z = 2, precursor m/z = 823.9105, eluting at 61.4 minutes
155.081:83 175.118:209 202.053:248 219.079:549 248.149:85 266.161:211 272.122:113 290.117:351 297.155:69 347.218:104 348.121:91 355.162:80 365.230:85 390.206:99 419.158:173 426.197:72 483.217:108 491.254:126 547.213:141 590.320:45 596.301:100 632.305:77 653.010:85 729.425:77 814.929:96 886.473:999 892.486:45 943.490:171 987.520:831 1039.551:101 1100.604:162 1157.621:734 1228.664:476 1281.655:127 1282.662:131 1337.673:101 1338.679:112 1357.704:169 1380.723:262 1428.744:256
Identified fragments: y1 +R at 175.118, y4 +GTG at 390.206, y5 +T at 491.254, y6 +V at 590.320, y9 +PAQ at 886.473, y10 +T at 987.520, y11 +I at 1100.604, y12 +G at 1157.621, y13 +A at 1228.664, y14 +E at 1357.704, y15 +A at 1428.744, b2 +AM(ox) at 219.079, b3 +A at 290.117, b4 +E at 419.158, b6 +AG at 547.213, b2-CH4SO at 155.081, b4-CH4SO at 355.162, b5-CH4SO at 426.197, b6-CH4SO at 483.217, b7-CH4SO at 596.301, int. AEA at 272.122, int. PAQ at 297.155, int. M(ox)AE at 348.121
Top hit: AM(ox)AEAGITPAQVTGTGR
Conf.: 0.99
Lower-ranked matches: n/a
Mods: oxidation on M2
Formula: C67H115N21O25S
Calculated monoisotopic mass: 1645.8094 Da
Mass error: -1.8 ppm
Matched intensity: 74%
Backbone bonds with an ion: 11 of 16
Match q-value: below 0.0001
Probable second peptide in the scan: HKVNQFYTAPTAIR, charge 2, m/z 823.44; its peaks: b2 at 266.161, b3 at 365.230, y7 at 729.425, y8 at 892.486, y9 at 1039.551, y11 at 1281.655, y12 at 1380.723

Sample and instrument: The study's record names Alteromonas macleodii and Ruegeria pomeroyi DSS-3. Experimental condition: strain: DSS-3; material: cells; medium: acetate. Proteolysis: trypsin. Measured on Orbitrap Fusion.